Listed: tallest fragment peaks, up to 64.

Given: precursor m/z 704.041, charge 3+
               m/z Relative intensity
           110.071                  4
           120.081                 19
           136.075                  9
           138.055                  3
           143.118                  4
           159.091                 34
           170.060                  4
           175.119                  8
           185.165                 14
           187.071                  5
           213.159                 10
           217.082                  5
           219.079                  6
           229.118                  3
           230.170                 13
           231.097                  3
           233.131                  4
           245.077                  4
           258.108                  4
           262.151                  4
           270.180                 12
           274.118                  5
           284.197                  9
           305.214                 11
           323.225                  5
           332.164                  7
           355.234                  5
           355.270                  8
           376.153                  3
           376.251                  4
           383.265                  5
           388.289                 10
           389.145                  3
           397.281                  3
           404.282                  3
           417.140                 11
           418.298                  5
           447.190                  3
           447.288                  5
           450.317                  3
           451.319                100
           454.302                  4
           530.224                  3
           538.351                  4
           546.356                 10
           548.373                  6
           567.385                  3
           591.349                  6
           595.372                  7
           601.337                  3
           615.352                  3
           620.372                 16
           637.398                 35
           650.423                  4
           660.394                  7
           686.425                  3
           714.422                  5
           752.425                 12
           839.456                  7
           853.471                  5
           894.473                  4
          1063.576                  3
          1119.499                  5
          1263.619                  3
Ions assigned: y1 at 451.319; y2 at 637.398; y3 at 752.425; y4 at 853.471; b2 at 213.159; b3 at 270.180; b4 at 383.265; b6 at 567.385; b7 at 714.422; y2-17 at 620.372; b7-64 at 650.423; a2 at 185.165; a4 at 355.270; a7 at 686.425; internal EG at 187.071; internal TD at 217.082; internal AM(ox) at 219.079; internal ID at 229.118; internal ET at 231.097; internal DE at 245.077; internal LGI at 284.197; internal LAM(ox) at 332.164; internal GILA at 355.234; internal M(ox)ID at 376.153; internal LGIL at 397.281; internal AM(ox)ID at 447.190; immonium W at 159.091; whole tag at 305.214
Peptide matches:
1. VLGILAM(ox)IDEGETDWK(tmtpro) [high]
Monoisotopic mass: 2109.0988 Da
Matched intensity: 62%
Backbone bonds with an ion: 9 of 15
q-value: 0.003
From protein: Inorganic pyrophosphatase (Ppa1, Q9D819)
Position in protein: 140-155
Residues whose order the peaks leave open: V1-L2, L5-A6, I8-E12

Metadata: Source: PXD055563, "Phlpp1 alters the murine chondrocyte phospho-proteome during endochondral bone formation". The sample analysed here came from Mus musculus. Sample conditions: material: chondrocytes; extract: total protein (unenriched); fraction: 03. Enzymatic digestion was performed using trypsin. Acquired on Orbitrap Fusion Lumos.